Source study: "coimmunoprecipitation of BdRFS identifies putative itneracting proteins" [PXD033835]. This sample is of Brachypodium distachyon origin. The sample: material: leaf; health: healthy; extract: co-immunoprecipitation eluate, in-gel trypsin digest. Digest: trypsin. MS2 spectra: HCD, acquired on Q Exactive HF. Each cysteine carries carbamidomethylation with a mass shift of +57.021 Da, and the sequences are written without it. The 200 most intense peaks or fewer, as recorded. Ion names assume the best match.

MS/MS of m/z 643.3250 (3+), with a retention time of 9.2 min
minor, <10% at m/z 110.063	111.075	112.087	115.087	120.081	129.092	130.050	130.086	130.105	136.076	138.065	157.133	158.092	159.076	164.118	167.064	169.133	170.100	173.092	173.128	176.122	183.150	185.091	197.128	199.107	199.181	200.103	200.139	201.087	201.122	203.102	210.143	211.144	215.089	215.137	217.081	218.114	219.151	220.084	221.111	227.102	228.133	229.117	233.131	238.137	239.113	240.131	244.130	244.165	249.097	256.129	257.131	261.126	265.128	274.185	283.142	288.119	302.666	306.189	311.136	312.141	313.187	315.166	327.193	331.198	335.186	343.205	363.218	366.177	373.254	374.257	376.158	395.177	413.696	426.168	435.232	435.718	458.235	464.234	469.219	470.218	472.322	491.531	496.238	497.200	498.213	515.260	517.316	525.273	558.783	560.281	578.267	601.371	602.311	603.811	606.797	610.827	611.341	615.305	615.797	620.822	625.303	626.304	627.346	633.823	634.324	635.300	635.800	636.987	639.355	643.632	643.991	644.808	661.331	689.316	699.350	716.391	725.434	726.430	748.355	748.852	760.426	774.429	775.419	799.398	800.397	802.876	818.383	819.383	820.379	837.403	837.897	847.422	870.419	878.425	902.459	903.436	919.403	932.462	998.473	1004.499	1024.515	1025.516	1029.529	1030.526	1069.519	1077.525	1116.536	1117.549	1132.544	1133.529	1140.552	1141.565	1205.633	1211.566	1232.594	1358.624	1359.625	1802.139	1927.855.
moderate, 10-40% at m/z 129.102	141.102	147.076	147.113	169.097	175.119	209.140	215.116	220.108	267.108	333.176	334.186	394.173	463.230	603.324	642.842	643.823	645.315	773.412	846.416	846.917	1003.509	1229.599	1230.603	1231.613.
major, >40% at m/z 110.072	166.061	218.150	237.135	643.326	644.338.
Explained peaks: 175.119 = y1; 274.185 = y2; 373.254 = y3; 472.322 = y4; 601.371 = y5; 716.391 = y6; 773.412 = y7; 902.459 = y8; 1003.509 = y9; 1132.544 = y10; 1229.599 = y11; 615.305 = y11++; 1358.624 = y12; 748.355 = y13++; 846.416 = y15++; 237.135 = b2; 334.186 = b3; 699.350 = b6; 463.230 = b8++; 578.267 = b10++; 606.797 = b11++; 158.092 = y1-NH3; 1211.566 = y11-H2O; 837.403 = y15-H2O++; 837.897 = y15-NH3++; 209.140 = a2; 306.189 = a3; 643.326 = prec+++; 288.119 = int(TEG); 366.177 = int(VHE); 560.281 = int(PVHEP); 110.072 = imm H; 112.087 = imm R-NH3; 111.075 = imm H isotope; 176.122 = y1 isotope; 210.143 = a2 isotope; 238.137 = b2 isotope; 335.186 = b3 isotope; 374.257 = y3 isotope; 748.852 = y13++ isotope; 846.917 = y15++ isotope; 847.422 = y15++ 2nd isotope; 1230.603 = y11 isotope; 1231.613 = y11 2nd isotope; 1359.625 = y12 isotope
Leading candidate: VHPVHEPETEGDEVVVR
P(correct): 99%
Modifications: none | Elemental formula: C83H130N24O29 | Monoisotopic mass: 1926.9436 Da | Precursor error: +5.0 ppm | Intensity explained: 39% | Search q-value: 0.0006 | Protein match: Uncharacterized protein (LOC100832645, I1HQQ6) | Residues: 172-188 | Protein's organism: Brachypodium distachyon | Measured neutral mass: 1926.953 Da